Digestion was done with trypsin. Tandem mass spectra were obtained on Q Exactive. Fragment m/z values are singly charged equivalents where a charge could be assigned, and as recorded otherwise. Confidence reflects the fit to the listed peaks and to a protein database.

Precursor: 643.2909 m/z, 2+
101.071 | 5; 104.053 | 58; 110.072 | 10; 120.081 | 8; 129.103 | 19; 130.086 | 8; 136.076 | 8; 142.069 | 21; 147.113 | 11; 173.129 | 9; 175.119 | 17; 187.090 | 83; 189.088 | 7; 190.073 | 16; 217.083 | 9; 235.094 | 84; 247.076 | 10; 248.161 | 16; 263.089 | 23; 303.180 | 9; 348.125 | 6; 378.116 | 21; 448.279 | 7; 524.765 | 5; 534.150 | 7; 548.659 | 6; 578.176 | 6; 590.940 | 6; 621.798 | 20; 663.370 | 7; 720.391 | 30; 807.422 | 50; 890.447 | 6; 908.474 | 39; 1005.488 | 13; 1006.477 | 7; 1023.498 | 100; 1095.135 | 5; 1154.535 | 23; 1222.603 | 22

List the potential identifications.
MMDTSGTNTVTK, 0.99

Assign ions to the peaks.
| m/z | ion |
|---|---|
| 104.053 | Imm-M |
| 129.103 | y1-H2O |
| 130.086 | y1-NH3 |
| 147.113 | y1 |
| 189.088 | int TS |
| 217.083 | int DT |
| 235.094 | a2 |
| 247.076 | int MD |
| 248.161 | y2 |
| 263.089 | b2 |
| 348.125 | int MDT |
| 378.116 | b3 |
| 448.279 | y4 |
| 663.370 | y6 |
| 720.391 | y7 |
| 807.422 | y8 |
| 908.474 | y9 |
| 1005.488 | y10-H2O |
| 1006.477 | y10-NH3 |
| 1023.498 | y10 |
| 1154.535 | y11 |

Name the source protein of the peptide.
Variant surface glycoprotein MITAT 1.2 (P26332), residues 150 to 161.

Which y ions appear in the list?
y1, y2, y4, y6, y7, y8, y9, y10 and y11.

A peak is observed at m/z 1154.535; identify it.
m/z 1154.535 is due to y11, that is, the last 11 residues (MDTSGTNTVTK), charge 1+.